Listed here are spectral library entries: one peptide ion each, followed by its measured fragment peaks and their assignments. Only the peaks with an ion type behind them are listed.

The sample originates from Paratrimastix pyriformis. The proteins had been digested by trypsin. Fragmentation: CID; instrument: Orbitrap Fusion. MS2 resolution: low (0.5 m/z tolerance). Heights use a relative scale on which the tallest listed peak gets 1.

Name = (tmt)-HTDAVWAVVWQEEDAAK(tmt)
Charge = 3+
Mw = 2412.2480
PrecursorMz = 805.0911
m/z intensity ion
376.3 0.26 y1
447.3 0.16 y2
448.3 0.04 y2+i
470.4 0.03 b6²⁺
506.0 0.22 b7²⁺
518.3 0.06 y3
519.3 0.02 y3+i
555.5 0.21 b8²⁺
603.5 0.05 y8²⁺
605.1 0.20 b9²⁺
633.4 0.08 y4
634.5 0.02 y4+i
698.2 0.07 b10²⁺
762.5 0.24 y5
826.8 0.11 b12²⁺
891.6 0.28 y6
948.9 0.19 b14²⁺
984.3 0.42 b15²⁺
1019.9 1.00 b16²⁺
1109.7 0.04 b8
1110.7 0.04 b8+i
1205.7 0.06 y8
1206.8 0.04 y8+i
1208.7 0.07 b9
1209.9 0.06 b9+i
1304.8 0.01 y9
How sure: very high, 99%